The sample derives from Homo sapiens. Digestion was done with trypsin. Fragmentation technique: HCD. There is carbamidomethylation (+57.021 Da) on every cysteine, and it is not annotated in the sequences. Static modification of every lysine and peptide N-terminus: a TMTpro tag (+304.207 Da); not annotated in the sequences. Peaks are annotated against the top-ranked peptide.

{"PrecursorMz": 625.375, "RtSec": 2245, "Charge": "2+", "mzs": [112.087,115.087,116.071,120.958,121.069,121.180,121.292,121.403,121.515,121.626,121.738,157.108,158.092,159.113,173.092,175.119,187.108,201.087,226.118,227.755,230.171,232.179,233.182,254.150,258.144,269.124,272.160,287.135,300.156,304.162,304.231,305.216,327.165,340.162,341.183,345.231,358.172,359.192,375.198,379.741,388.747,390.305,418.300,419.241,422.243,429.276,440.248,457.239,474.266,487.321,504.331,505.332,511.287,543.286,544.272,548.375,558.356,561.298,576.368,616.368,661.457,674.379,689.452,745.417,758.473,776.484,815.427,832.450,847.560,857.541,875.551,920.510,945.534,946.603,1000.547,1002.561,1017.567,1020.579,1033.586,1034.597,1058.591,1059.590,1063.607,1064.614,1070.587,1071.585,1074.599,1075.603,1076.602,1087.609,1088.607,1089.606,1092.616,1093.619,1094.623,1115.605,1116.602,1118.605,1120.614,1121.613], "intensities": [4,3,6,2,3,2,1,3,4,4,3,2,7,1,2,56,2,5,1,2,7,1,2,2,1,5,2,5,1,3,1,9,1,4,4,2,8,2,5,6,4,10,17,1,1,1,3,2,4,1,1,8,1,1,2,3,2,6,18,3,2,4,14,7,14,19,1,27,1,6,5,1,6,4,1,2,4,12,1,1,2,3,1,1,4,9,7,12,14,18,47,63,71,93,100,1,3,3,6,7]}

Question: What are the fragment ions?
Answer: 175.119 -> y1, 304.162 -> y2, 375.198 -> y3, 474.266 -> y4, 561.298 -> y5, 674.379 -> y6, 745.417 -> y7, 832.450 -> y8, 418.300 -> b1, 505.332 -> b2, 576.368 -> b3, 689.452 -> b4, 776.484 -> b5, 875.551 -> b6, 157.108 -> y1-H2O, 158.092 -> y1-NH3, 287.135 -> y2-NH3, 358.172 -> y3-NH3, 457.239 -> y4-NH3, 543.286 -> y5-H2O, 544.272 -> y5-NH3, 815.427 -> y8-NH3, 487.321 -> b2-H2O, 558.356 -> b3-H2O, 758.473 -> b5-H2O, 857.541 -> b6-H2O, 390.305 -> a1, 548.375 -> a3, 661.457 -> a4, 847.560 -> a6, 616.368 -> prec-H2O++, 254.150 -> SAI-H2O internal, 258.144 -> SVA internal, 272.160 -> SAI internal, 300.156 -> VAE internal, 359.192 -> SAIS internal, 112.087 -> Imm-R-NH3, 305.216 -> intact tag

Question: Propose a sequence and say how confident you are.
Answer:
1. ISAISVAER | 99%